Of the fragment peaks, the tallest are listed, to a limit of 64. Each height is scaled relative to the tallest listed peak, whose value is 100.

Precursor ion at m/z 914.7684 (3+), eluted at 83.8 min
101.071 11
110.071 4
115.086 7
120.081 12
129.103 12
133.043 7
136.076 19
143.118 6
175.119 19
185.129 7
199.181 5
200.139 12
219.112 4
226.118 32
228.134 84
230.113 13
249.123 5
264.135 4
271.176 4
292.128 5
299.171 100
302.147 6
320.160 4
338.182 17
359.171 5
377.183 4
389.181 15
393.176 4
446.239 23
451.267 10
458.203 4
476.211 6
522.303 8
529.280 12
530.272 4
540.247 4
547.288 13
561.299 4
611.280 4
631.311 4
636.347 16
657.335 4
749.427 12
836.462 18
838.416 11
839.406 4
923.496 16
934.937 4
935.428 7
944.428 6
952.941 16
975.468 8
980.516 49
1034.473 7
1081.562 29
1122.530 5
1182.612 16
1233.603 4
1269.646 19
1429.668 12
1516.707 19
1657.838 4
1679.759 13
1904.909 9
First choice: (carb)-AIAFTQYPQYSC(cam)STTGSSLNAIYR, secure, 99%
Elemental formula: C120H180N32O40S
Monoisotopic mass: 2741.2755 Da
Mass error: +2.9 ppm
Cleavages seen: 21 of 23
Protein: Ferrochelatase, mitochondrial (FECH, P22830)
Order not shown by the fragments: A1-I2, P8-Q9
Fragment matches:
mz,ion
175.119,y1
338.182,y2
451.267,y3
522.303,y4
636.347,y5
749.427,y6
836.462,y7
923.496,y8
980.516,y9
1081.562,y10
1182.612,y11
1269.646,y12
1429.668,y13
1516.707,y14
1679.759,y15
952.941,y17++
1034.473,y18++
228.134,b2
299.171,b3
446.239,b4
547.288,b5
838.416,b7
944.428,y17-NH3++
529.280,b5-H2O
657.335,b6-H2O
200.139,a2
271.176,a3
185.129,int. IA
219.112,int. AF
226.118,int. PQ
230.113,int. TQ
249.123,int. FT
264.135,int. QY-CO
292.128,int. QY
302.147,int. AFT-H2O
320.160,int. AFT
359.171,int. FTQ-H2O
377.183,int. FTQ
389.181,int. QYP
393.176,int. TQY
476.211,int. PQYS
540.247,int. FTQY
101.071,immonium Q
120.081,immonium F
133.043,immonium C(cam)
136.076,immonium Y

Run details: Material from Homo sapiens was analysed. Sample details: material: liver tissue; method: LC-MS/MS, Q Exactive HF. The digest was prepared with trypsin. Fragmentation by HCD.